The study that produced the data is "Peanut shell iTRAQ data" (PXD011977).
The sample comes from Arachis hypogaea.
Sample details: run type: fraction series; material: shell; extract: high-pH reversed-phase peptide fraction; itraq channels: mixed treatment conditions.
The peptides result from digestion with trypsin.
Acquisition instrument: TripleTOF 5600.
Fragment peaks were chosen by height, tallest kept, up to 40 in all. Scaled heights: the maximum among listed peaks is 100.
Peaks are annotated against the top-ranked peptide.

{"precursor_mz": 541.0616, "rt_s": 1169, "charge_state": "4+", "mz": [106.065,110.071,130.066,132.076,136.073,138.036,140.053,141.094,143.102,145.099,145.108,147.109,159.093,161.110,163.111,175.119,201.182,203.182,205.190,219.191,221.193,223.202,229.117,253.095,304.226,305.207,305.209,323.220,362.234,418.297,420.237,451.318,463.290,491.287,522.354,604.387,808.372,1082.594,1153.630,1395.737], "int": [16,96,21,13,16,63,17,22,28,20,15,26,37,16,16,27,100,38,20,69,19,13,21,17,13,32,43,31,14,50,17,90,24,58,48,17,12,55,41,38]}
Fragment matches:
y1 451.318
b4 1082.594
y2 522.354
whole tag 305.209
b5 1153.630
b7 1395.737
b1 420.237
Possible sequences:
- (itraq8)-DK(itraq8)DDAIEMLAK(itraq8) [0.99]
Modifications: an iTRAQ 8-plex tag on the N-terminus, an iTRAQ 8-plex tag on K2 and an iTRAQ 8-plex tag on K11; Molecular formula: C73[13C]21H161N22[15N]3O29S; Bonds covered: 6 of 10; Order not shown by the fragments: K2-D4, I6-E7, M8-L9